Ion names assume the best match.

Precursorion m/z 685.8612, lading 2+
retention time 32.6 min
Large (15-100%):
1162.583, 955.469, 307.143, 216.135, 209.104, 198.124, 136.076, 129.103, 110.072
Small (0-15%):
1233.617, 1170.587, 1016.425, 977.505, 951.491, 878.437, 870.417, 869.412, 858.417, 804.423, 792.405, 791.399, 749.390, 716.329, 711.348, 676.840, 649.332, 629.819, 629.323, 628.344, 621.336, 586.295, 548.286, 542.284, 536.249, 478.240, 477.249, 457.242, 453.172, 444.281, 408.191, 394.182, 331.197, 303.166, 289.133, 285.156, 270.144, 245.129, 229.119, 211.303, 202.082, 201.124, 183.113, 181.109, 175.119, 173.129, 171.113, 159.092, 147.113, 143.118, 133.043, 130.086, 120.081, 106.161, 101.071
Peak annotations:
m/z 120.081: immonium F
m/z 129.103: y(1)-H2O
m/z 130.086: y(1)-NH3
m/z 133.043: immonium C(cam)
m/z 136.076: immonium Y
m/z 147.113: y(1)
m/z 173.129: a(2)
m/z 183.113: b(2)-H2O
m/z 201.124: b(2)
m/z 270.144: b(3)-H2O
m/z 285.156: internal-SSK-H2O
m/z 289.133: y(2)-H2O
m/z 303.166: internal-SSK
m/z 307.143: y(2)
m/z 408.191: internal-PFY
m/z 477.249: y(4)
m/z 478.240: y(8) 2+
m/z 536.249: internal-PFYAG
m/z 542.284: y(9) 2+
m/z 548.286: y(5)
m/z 629.323: y(11) 2+
m/z 629.819: y(11) 2+ isotope
m/z 649.332: internal-PFYAGL
m/z 711.348: y(6)
m/z 858.417: y(7)
m/z 951.491: b(9)
m/z 955.469: y(8)
m/z 1170.587: y(10)
Peptide call: LSSKPFYAGLC[+57.0215]K [almost certain]
Molecular formula: C63H99N15O17S; Backbone bonds with an ion: 11 of 11; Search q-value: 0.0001; Source protein: Nucleoside diphosphate kinase (LOC116296968, A0A6P8I8H1); Protein positions: 56-67; Measured neutral mass: 1369.708 Da; Termini: one end was not made by the enzyme

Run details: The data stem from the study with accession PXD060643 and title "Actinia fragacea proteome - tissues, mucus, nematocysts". This one is from Actinia fragacea. Sample conditions: extract: SDT buffer protein extract, trypsin digest. Protease for the digest: trypsin. Mass spectrometer: Q Exactive HF. Fragmentation method: HCD.